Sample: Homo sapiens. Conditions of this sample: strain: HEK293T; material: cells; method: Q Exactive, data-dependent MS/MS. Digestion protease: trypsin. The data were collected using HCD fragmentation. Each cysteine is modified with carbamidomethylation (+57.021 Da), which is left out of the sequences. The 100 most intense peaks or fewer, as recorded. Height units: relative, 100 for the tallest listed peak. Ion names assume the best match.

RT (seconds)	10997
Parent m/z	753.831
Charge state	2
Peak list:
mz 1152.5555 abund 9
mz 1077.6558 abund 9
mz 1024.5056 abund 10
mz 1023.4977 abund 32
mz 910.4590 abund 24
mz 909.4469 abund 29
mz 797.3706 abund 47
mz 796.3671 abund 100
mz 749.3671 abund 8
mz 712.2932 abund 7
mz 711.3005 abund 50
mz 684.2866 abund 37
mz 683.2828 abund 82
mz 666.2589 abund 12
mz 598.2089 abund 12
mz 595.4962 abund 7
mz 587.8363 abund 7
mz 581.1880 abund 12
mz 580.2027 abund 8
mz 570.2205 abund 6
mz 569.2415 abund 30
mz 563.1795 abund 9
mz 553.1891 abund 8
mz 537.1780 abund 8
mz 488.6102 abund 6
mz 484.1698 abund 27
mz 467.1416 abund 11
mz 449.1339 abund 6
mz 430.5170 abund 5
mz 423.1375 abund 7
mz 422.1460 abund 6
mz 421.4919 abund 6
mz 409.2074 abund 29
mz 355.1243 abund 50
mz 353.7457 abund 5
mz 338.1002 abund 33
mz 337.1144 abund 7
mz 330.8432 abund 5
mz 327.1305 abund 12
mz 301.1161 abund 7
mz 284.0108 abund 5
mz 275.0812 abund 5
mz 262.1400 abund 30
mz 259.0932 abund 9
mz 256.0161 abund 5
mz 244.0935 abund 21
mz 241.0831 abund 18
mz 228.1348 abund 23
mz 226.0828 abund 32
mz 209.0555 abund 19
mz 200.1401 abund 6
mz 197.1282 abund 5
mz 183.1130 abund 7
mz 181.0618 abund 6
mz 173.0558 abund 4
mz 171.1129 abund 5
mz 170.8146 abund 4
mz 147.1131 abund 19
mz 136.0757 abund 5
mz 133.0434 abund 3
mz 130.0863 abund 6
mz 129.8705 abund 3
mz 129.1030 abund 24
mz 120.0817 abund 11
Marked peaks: 147.1131 y(1) +K, 262.1400 y(2) +D, 409.2074 y(3) +F, 569.2415 y(4) +C, 683.2828 y(5) +N, 796.3671 y(6) +L, 909.4469 y(7) +I, 1023.4977 y(8) +N, 1152.5555 y(9) +E, 226.0828 b(2) +[-17.0265]-QN, 355.1243 b(3) +E, 484.1698 b(4) +E, 598.2089 b(5) +N, 711.3005 b(6) +I, 129.1030 y(1)-H2O, 130.0863 y(1)-NH3, 666.2589 y(5)-NH3, 209.0555 b(2)-NH3, 337.1144 b(3)-H2O, 338.1002 b(3)-NH3, 467.1416 b(4)-NH3, 580.2027 b(5)-H2O, 581.1880 b(5)-NH3, 327.1305 a(3), 570.2205 a(5), 200.1401 NI-CO internal, 228.1348 NI internal, 241.0831 EE-H2O internal, 244.0935 NE internal, 259.0932 EE internal, 275.0812 NC internal, 423.1375 CFD internal, 537.1780 NCFD internal, 120.0817 F immonium, 133.0434 C(cam) immonium, 684.2866 y(5)+i, 797.3706 y(6)+i, 1024.5056 y(8)+i
Proposed sequence: [-17.0265]-QNEENILNCFDK
Certainty: 99%
PTMs: cyclisation to pyroglutamate on the N-terminus; Elemental formula: C63H95N17O24S; Calculated monoisotopic mass: 1505.6457 Da; Matched intensity: 84%; Backbone bonds with an ion: 10 of 11; Source protein: Pre-mRNA-processing factor 39 (PRPF39, Q86UA1); Location: 544-555; Species: Homo sapiens; Observed mass: 1505.647 Da